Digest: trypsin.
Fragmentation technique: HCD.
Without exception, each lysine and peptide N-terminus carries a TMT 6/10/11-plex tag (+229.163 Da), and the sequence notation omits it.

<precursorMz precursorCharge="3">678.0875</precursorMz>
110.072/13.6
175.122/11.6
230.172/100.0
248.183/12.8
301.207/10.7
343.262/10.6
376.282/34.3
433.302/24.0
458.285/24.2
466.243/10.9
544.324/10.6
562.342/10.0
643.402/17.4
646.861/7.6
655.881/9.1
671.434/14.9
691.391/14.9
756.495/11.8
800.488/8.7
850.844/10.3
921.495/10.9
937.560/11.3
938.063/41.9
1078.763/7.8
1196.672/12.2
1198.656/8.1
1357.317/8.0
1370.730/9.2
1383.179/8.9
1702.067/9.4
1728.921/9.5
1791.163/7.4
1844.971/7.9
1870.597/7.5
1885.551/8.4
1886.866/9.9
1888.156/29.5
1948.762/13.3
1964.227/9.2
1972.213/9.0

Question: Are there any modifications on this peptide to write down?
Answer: No, none.

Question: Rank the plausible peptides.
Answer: GSVAVLIKDEEGK
Confidence: 99%

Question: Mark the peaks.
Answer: 230.17 is intact tag; 376.28 is y_1; 433.30 is y_2; 544.32 is b_4; 562.34 is y_3; 643.40 is b_5; 671.43 is b_9^2; 691.39 is y_4; 756.50 is b_6; 800.49 is b_11^2

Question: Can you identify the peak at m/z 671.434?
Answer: The peak at m/z 671.434 belongs to b_9^2, i.e. the first 9 residues (GSVAVLIKD), charge 2+.

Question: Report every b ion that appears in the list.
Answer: b4, b5, b6, b9 and b11.

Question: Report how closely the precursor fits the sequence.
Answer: That is an error of +10.9 ppm, since the calculated m/z is 678.0801.